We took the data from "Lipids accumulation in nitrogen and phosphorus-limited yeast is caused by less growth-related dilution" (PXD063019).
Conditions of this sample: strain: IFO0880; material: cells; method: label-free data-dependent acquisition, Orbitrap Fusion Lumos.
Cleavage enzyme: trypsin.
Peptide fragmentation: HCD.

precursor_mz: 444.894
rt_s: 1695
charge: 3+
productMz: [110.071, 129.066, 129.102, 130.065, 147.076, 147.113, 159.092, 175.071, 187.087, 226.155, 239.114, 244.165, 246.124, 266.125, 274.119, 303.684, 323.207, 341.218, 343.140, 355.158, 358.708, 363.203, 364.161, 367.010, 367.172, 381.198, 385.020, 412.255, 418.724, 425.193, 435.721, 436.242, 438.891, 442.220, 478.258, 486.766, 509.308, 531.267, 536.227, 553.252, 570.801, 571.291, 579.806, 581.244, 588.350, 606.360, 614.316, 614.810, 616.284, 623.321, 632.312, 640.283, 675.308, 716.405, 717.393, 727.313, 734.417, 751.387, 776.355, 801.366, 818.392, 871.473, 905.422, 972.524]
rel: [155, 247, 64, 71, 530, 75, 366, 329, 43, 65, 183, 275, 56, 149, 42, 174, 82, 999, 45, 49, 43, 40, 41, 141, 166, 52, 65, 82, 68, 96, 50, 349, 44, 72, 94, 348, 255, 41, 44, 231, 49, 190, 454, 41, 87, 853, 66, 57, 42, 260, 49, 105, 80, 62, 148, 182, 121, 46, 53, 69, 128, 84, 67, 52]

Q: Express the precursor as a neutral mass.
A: Computed: 1331.660 Da. Method: (m/z − 1.00728) × 3.

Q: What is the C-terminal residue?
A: Residue: lysine (K).

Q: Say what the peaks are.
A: y1 147.113, y2 244.165, y3 341.218, y4 412.255, y5 509.308, y6 606.360, y6^2 303.684, y7 734.417, y8 871.473, y8^2 436.242, y9 972.524, y9^2 486.766, y10^2 579.806, y11^2 623.321, b2 175.071, b6 727.313, b6^2 364.161, y1-H2O 129.102, y2-H2O 226.155, y3-H2O 323.207, y7-NH3 717.393, y9-NH3^2 478.258, y10-H2O^2 570.801, y10-NH3^2 571.291, y11-H2O^2 614.316, y11-NH3^2 614.810, b3-H2O 343.140, b5-H2O 581.244, b6-H2O^2 355.158, a2 147.076, precursor-H2O^3 438.891, internal TH 239.114, internal SW-CO 246.124, internal HQ 266.125, internal SW 274.119, internal PPAP 363.203, internal THQ 367.172, internal WTH 425.193, internal WTHQ 553.252, imm. H 110.071, imm. W 159.092

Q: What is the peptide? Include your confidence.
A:
- SSWTHQPPAPPK [0.99]

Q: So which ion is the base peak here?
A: That's y3 at m/z 341.218, in other words the last 3 residues (PPK), charge 1+.